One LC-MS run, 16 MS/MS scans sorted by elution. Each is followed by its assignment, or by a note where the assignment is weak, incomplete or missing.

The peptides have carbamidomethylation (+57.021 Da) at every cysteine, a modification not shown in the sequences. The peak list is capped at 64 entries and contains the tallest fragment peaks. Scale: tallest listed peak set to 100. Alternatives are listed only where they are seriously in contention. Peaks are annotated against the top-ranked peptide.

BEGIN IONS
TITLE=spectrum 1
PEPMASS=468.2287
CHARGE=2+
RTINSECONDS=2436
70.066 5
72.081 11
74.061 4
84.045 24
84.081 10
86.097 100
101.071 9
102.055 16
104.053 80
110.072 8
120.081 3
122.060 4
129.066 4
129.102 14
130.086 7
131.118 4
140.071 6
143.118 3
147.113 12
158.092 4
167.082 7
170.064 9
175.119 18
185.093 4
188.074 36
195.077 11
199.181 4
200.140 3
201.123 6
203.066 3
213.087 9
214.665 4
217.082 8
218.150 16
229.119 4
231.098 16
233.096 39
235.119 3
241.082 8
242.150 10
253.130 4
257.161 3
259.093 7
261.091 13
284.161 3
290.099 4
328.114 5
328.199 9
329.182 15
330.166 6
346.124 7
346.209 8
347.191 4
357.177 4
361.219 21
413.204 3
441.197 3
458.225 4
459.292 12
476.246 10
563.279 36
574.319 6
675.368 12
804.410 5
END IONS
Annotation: {"147.113": "y_1", "218.150": "y_2", "346.209": "y_3", "459.292": "y_4", "675.368": "y_6", "261.091": "b_2", "129.102": "y_1-H2O", "130.086": "y_1-NH3", "200.140": "y_2-H2O", "201.123": "y_2-NH3", "328.199": "y_3-H2O", "329.182": "y_3-NH3", "102.055": "a_1", "233.096": "a_2", "217.082": "int DT", "242.150": "int IQ", "330.166": "int DTI", "458.225": "int DTIQ", "74.061": "imm(T)", "84.045": "imm(E-H2O)", "84.081": "imm(K-NH3)", "86.097": "imm(L/I)", "101.071": "imm(Q)", "104.053": "imm(M)"}
Proposed peptides:
- EMDTIQAK [30%]
- EEISDSVR at M+1 [25%]
- EMDTQIAK [15%]
- something else [30%]
Observed mass: 934.443 Da

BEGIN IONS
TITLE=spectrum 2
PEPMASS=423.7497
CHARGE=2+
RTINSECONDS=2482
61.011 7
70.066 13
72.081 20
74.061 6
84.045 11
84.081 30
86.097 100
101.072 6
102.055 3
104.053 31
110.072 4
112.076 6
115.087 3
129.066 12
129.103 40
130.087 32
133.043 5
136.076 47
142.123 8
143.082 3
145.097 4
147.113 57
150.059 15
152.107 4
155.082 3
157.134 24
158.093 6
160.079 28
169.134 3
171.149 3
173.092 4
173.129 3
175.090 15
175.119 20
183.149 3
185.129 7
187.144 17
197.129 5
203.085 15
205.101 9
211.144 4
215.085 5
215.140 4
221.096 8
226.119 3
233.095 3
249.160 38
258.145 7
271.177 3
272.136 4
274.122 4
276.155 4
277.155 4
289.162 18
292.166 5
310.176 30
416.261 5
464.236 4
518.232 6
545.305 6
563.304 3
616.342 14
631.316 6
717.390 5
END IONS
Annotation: {"147.113": "y_1", "276.155": "y_2", "464.236": "y_4", "563.304": "y_5", "185.129": "b_2", "129.103": "y_1-H2O", "130.087": "y_1-NH3", "258.145": "y_2-H2O", "157.134": "a_2", "72.081": "imm(V)", "74.061": "imm(T)", "84.045": "imm(E-H2O)", "84.081": "imm(K-NH3)", "86.097": "imm(L/I)", "102.055": "imm(E)"}
Proposed peptides:
- AIVVSTEK [80%]
- something else [20%]
Observed mass: 845.485 Da

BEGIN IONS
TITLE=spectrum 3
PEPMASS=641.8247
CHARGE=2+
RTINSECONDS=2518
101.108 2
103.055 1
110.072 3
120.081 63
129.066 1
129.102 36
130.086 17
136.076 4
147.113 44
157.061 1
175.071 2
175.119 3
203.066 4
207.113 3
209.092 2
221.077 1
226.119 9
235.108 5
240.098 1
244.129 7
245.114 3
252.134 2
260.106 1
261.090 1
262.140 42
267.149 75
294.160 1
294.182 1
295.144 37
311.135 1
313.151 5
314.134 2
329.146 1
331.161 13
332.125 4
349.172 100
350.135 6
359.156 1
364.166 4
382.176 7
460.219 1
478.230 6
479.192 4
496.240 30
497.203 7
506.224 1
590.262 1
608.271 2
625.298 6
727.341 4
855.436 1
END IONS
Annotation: no assignments
Proposed peptides: unknown
Observed mass: 1281.635 Da

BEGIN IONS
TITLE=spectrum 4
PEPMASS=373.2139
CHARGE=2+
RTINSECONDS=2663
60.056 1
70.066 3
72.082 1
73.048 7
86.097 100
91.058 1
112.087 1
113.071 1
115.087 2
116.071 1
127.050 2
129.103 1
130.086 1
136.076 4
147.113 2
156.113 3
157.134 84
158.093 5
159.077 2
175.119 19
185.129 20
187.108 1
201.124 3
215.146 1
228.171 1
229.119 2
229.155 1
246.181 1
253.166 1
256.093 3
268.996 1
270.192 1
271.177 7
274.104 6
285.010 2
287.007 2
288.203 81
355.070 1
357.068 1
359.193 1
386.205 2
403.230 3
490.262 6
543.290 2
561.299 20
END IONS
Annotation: {"175.119": "y_1", "288.203": "y_2", "403.230": "y_3", "490.262": "y_4", "561.299": "y_5", "185.129": "b_2", "158.093": "y_1-NH3", "270.192": "y_2-H2O", "271.177": "y_2-NH3", "386.205": "y_3-NH3", "543.290": "y_5-H2O", "157.134": "a_2", "228.171": "a_3", "159.077": "int AS", "201.124": "int DL-CO", "229.119": "int DL", "256.093": "int ASD-H2O", "274.104": "int ASD", "86.097": "imm(L/I)", "112.087": "imm(R-NH3)"}
Proposed peptides:
- ALASDLR [85%]
- something else [15%]
Modified residues: none | Chemical formula: C31H56N10O11 | Mass error: +0.3 ppm | Bond coverage: 5 of 6 | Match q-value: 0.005 | Observed mass: 744.413 Da

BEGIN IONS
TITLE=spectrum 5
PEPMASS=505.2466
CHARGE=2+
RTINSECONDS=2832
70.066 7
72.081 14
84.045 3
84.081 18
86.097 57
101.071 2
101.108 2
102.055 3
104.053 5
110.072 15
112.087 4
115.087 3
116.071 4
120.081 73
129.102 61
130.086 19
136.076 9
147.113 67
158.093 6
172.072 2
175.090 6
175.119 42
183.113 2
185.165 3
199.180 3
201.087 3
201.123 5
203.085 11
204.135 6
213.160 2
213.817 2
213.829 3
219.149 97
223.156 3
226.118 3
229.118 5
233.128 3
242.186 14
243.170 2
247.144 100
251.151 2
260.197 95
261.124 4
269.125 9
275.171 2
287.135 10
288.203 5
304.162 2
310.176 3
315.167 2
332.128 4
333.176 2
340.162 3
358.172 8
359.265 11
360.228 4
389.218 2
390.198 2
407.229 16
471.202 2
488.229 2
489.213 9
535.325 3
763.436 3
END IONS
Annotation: no assignments
Proposed peptides: unknown
Observed mass: 1008.479 Da

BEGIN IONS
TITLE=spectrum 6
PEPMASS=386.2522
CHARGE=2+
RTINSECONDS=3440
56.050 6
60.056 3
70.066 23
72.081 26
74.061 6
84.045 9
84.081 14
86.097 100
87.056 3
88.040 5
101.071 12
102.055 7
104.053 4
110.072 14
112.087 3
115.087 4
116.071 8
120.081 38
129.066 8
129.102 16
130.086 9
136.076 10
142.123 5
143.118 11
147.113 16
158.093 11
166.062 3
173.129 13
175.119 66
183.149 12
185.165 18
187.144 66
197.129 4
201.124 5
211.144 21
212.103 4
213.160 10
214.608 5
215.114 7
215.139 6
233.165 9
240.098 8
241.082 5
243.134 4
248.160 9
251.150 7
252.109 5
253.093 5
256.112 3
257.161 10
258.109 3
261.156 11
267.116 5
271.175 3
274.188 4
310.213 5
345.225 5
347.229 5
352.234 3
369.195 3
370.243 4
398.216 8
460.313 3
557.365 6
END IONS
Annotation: {"147.113": "y_1", "347.229": "y_3", "460.313": "y_4", "557.365": "y_5", "215.139": "b_2", "129.102": "y_1-H2O", "130.086": "y_1-NH3", "197.129": "b_2-H2O", "74.061": "a_1", "187.144": "a_2", "70.066": "imm(P)", "84.081": "imm(K-NH3)", "86.097": "imm(L/I)"}
Proposed peptides:
- TLPLSIK [55%]
- something else [45%]
Observed mass: 770.490 Da

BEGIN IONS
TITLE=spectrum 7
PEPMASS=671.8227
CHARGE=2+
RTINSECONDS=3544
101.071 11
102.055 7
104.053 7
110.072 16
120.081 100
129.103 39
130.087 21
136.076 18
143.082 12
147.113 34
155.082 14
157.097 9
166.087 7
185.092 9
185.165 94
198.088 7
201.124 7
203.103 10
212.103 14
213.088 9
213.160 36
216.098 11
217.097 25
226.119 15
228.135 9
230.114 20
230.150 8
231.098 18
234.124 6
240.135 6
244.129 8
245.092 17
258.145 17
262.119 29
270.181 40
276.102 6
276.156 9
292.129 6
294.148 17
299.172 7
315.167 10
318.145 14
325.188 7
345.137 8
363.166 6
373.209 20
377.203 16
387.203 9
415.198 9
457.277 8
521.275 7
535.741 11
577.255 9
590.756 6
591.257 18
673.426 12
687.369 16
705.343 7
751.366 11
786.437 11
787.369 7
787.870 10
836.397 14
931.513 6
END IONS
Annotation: no assignments
Proposed peptides: unknown
Observed mass: 1341.631 Da

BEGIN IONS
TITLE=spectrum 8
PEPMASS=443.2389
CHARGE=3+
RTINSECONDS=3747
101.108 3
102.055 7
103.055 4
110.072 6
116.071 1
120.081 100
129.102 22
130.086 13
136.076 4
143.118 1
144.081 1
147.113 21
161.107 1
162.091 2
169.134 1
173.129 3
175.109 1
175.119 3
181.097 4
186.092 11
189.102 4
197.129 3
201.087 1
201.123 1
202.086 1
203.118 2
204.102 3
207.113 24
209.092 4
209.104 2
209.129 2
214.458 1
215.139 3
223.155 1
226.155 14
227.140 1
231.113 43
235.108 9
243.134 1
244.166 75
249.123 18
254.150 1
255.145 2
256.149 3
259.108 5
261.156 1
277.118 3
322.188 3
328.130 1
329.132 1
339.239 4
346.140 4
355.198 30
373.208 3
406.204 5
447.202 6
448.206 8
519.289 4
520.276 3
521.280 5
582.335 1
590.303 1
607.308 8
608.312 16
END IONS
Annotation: no assignments
Proposed peptides: no reliable match
Observed mass: 1326.695 Da

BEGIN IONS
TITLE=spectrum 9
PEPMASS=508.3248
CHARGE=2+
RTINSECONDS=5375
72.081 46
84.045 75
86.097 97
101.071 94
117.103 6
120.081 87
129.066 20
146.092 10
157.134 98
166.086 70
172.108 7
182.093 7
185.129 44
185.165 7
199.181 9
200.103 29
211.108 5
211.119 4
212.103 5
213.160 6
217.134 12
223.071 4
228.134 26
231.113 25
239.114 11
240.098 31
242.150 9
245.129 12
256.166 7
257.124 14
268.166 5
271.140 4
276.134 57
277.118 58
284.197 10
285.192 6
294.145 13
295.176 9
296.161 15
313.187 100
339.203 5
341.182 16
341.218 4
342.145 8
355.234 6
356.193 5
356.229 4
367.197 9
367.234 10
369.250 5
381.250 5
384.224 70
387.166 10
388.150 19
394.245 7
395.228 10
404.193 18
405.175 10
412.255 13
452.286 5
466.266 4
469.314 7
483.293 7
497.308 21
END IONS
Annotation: no assignments
Proposed peptides: no reliable match
Observed mass: 1014.635 Da

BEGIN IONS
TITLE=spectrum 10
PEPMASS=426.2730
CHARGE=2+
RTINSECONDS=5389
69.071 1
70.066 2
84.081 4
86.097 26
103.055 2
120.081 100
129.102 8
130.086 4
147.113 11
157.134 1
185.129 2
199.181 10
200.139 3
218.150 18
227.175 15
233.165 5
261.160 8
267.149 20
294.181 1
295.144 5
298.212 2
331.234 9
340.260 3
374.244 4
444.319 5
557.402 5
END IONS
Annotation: {"147.113": "y_1", "218.150": "y_2", "331.234": "y_3", "444.319": "y_4", "557.402": "y_5", "295.144": "b_2", "129.102": "y_1-H2O", "130.086": "y_1-NH3", "200.139": "y_2-H2O", "267.149": "a_2", "157.134": "int IA-CO", "185.129": "int IA", "199.181": "int II-CO", "227.175": "int II", "233.165": "int FI-CO", "261.160": "int FI", "298.212": "int IIA", "340.260": "int III", "374.244": "int FII", "84.081": "imm(K-NH3)", "86.097": "imm(L/I)", "120.081": "imm(F)"}
Proposed peptides:
- FFIIIAK [95%]
Modified residues: none | Chemical formula: C45H70N8O8 | Mass error: -0.3 ppm | Bond coverage: 5 of 6 | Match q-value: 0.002 | Observed mass: 850.531 Da

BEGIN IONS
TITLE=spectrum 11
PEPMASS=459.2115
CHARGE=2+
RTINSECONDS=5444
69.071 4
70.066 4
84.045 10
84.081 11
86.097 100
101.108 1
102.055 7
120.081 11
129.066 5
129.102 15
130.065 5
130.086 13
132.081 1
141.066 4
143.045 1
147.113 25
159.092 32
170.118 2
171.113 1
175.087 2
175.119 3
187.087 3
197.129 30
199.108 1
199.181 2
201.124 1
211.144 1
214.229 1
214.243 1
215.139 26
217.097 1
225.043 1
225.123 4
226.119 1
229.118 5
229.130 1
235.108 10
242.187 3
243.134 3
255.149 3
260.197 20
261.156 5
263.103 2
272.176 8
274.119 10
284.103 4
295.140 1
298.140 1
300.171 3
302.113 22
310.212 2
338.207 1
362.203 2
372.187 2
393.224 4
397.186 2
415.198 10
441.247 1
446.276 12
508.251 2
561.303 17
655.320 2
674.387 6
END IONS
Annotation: {"175.119": "y_1", "393.224": "y_3", "508.251": "y_4", "655.320": "y_5", "263.103": "b_2", "229.130": "y_2-NH3", "235.108": "a_2", "120.081": "imm(F)"}
Proposed peptides:
- DFFDFAR [60%]
- something else [40%]
Observed mass: 916.408 Da

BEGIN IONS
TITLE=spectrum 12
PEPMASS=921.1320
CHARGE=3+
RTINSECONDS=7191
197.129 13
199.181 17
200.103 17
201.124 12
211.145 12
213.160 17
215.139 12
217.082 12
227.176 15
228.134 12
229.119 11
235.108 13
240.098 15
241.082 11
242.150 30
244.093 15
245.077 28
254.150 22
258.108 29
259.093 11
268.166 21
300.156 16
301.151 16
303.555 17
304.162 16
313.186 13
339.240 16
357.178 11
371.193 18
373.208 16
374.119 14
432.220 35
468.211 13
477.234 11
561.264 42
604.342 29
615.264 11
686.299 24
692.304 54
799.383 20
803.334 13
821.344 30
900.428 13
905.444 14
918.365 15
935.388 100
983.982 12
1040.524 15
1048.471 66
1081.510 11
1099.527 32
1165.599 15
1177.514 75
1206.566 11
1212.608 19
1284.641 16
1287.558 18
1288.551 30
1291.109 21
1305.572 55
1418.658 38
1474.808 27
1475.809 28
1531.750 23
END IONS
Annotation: no assignments
Proposed peptides: none found
Observed mass: 2760.374 Da

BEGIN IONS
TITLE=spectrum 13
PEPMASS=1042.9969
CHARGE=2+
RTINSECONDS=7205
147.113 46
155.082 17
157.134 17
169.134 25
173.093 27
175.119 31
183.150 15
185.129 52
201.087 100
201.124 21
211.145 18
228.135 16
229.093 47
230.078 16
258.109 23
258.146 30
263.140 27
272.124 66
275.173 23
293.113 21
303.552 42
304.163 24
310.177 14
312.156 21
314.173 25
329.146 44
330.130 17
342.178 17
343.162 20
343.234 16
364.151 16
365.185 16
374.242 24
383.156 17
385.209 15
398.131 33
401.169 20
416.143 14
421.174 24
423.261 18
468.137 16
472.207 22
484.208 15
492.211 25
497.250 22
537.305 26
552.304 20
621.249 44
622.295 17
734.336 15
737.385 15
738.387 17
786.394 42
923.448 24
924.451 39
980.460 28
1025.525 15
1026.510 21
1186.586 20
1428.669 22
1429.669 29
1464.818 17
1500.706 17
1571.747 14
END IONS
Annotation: no assignments
Proposed peptides: no reliable match
Observed mass: 2083.979 Da
A peptide near this m/z would explain some peaks: IAEAEAAGADYVGEAEYVQK [z=2] - y_1 147.113, b_2 185.129, y_2 275.173, b_3 314.173, y_3 374.242, b_4 385.209, y_4 537.305, y_6 737.385, y_8 923.448, y_13 1428.669

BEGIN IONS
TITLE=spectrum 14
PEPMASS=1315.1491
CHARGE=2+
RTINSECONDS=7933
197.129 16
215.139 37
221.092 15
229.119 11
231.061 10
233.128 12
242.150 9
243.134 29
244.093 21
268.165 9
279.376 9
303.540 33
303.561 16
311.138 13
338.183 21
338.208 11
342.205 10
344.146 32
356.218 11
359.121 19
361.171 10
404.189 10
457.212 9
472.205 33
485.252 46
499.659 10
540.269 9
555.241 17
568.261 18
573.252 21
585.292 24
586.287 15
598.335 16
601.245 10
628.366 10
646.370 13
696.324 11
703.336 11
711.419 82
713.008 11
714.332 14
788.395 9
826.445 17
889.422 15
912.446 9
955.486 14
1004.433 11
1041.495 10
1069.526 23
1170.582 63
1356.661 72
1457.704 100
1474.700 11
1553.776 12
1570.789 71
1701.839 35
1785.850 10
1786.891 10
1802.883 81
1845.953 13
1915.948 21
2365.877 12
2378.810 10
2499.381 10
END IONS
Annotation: no assignments
Proposed peptides: none found
Observed mass: 2628.284 Da

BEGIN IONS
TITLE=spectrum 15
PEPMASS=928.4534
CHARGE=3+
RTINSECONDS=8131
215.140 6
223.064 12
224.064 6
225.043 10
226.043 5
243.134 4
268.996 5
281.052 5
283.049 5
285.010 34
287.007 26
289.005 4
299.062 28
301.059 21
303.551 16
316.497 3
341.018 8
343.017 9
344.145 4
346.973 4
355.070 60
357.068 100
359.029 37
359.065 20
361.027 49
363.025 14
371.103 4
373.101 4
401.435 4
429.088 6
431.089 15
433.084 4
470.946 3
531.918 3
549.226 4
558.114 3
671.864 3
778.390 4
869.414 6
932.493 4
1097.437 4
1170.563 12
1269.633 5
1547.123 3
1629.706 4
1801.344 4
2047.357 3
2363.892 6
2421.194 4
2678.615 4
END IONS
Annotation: no assignments
Proposed peptides: no confident match
Observed mass: 2782.338 Da

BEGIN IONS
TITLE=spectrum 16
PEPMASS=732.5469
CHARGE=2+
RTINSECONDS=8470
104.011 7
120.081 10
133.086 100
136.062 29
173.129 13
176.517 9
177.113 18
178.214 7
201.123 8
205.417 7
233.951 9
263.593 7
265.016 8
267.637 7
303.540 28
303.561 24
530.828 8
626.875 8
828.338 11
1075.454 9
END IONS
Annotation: no assignments
Proposed peptides: unassigned
Observed mass: 1463.079 Da

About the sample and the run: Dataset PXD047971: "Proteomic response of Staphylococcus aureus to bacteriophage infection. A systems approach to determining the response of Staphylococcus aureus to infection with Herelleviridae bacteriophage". Organism of origin: Staphylococcus aureus. The sample: strain: SA191REV (sequence type 239); material: cells; medium: LB. Protease for the digest: trypsin. Acquired on Q Exactive HF.